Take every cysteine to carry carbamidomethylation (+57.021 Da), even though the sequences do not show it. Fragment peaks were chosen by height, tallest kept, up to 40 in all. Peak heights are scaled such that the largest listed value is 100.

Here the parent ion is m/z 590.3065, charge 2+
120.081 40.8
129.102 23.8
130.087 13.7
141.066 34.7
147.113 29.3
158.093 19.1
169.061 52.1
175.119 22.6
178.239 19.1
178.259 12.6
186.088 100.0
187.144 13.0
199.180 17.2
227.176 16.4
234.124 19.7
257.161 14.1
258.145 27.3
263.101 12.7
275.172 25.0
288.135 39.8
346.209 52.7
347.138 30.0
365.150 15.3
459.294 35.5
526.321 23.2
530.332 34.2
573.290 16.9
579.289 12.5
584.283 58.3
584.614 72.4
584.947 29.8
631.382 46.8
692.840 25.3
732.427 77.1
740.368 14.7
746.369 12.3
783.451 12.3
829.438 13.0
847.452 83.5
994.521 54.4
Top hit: ANFDTTALAQK, confident
Elemental formula: C51H82N14O18
Matched intensity: 59%
Cleavages seen: 9 of 10
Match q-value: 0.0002
Cleavage: one end was not made by the enzyme
Order taken from the database: A1-N2
Assignments:
120.081 40.8 immonium F
129.102 23.8 y1-H2O
130.087 13.7 y1-NH3
141.066 34.7 ?
147.113 29.3 y1
158.093 19.1 a2
169.061 52.1 b2-NH3
175.119 22.6 ?
178.239 19.1 ?
178.259 12.6 ?
186.088 100.0 b2
187.144 13.0 ?
199.180 17.2 ?
227.176 16.4 ?
234.124 19.7 ?
257.161 14.1 y2-H2O
258.145 27.3 y2-NH3
263.101 12.7 FD internal
275.172 25.0 y2
288.135 39.8 ?
346.209 52.7 y3
347.138 30.0 ?
365.150 15.3 ?
459.294 35.5 y4
526.321 23.2 ?
530.332 34.2 y5
573.290 16.9 ?
579.289 12.5 ?
584.283 58.3 ?
584.614 72.4 ?
584.947 29.8 ?
631.382 46.8 y6
692.840 25.3 ?
732.427 77.1 y7
740.368 14.7 ?
746.369 12.3 ?
783.451 12.3 ?
829.438 13.0 y8-H2O
847.452 83.5 y8
994.521 54.4 y9

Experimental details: The sample was obtained from Moorella thermoacetica ATCC 39073. Sample conditions: strain: ATCC 39073. The protease used was trypsin. Instrument and fragmentation method: Orbitrap Fusion Lumos, HCD.